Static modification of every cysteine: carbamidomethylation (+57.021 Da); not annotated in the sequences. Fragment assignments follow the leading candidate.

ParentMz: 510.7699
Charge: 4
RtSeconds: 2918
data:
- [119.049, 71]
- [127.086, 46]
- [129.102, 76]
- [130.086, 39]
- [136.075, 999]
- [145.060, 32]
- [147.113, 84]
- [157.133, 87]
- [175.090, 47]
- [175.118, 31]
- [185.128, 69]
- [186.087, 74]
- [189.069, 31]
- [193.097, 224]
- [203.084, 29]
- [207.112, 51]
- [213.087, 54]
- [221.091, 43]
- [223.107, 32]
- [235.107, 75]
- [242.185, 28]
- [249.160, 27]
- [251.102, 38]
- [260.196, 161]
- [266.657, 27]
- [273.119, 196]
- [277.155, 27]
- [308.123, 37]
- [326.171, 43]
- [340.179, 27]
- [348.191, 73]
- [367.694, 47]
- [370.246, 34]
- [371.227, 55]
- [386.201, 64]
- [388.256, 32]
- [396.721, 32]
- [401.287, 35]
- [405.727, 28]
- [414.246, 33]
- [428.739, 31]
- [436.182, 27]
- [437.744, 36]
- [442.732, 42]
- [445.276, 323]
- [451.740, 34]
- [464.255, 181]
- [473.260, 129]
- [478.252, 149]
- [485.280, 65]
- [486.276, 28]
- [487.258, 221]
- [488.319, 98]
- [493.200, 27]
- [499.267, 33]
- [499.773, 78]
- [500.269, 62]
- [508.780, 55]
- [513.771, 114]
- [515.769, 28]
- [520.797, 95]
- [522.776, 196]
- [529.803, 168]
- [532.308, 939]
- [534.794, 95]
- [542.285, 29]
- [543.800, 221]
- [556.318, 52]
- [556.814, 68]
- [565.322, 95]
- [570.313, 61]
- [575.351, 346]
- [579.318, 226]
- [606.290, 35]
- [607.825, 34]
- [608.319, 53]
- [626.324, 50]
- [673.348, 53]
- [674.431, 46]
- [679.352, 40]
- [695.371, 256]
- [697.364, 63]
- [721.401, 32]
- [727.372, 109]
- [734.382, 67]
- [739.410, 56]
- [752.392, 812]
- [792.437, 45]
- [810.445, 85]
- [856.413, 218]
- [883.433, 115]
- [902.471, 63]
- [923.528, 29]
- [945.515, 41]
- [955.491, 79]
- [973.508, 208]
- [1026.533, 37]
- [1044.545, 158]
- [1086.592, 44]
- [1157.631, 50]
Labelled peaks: y1 +K (147.113); y2 +L (260.196); y3 +Q (388.256); y4 +G (445.276); y5 +S (532.308); y5^2+ (266.657); y6 +Y (695.371); y6^2+ (348.191); y7 +G (752.392); y8 +M (883.433); b3 +EKR (414.246); b5 +PD (626.324); b6 +L (739.410); b7 +Y (902.471); b7^2+ (451.740); b8 +A (973.508); b8^2+ (487.258); b9 +L (1086.592); b9^2+ (543.800); b10 +A (1157.631); b10^2+ (579.318); b12^2+ +MG (673.348); y1-H2O (129.102); y1-NH3 (130.086); y2-H2O (242.185); y3-H2O (370.246); y3-NH3 (371.227); y7-H2O (734.382); y7-H2O^2+ (367.694); b5-H2O (608.319); b6-H2O (721.401); b7-H2O^2+ (442.732); b8-H2O (955.491); b8-H2O^2+ (478.252); b9-H2O^2+ (534.794); b10-H2O^2+ (570.313); a8 (945.515); int. SG (145.060); int. AL-CO (157.133); int. AM-CO (175.090); int. AL (185.128); int. GQ (186.087); int. MG (189.069); int. GY-CO (193.097); int. AM (203.084); int. YA-CO (207.112); int. PD (213.087); int. GY (221.091); int. YS-CO (223.107); int. YA (235.107); int. LY-CO (249.160); int. YS (251.102); int. SGQ (273.119); int. LY (277.155); int. GYS (308.123); int. PDL (326.171); int. SGQL (386.201); int. YSGQ (436.182); imm Y (136.075)
Peptide matches:
  EKRPDLYALAMGYSGQLK (confidence 0.99)
Molecular formula: C91H146N24O27S
Calculated monoisotopic mass: 2039.0510 Da
Error: -0.2 ppm
Share of listed intensity explained: 70%
Backbone bonds with an ion: 14 of 17
Precursor neutral mass: 2039.050 Da

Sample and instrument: The sample was taken from Homo sapiens. Digestion was done with trypsin. Fragmentation | HCD.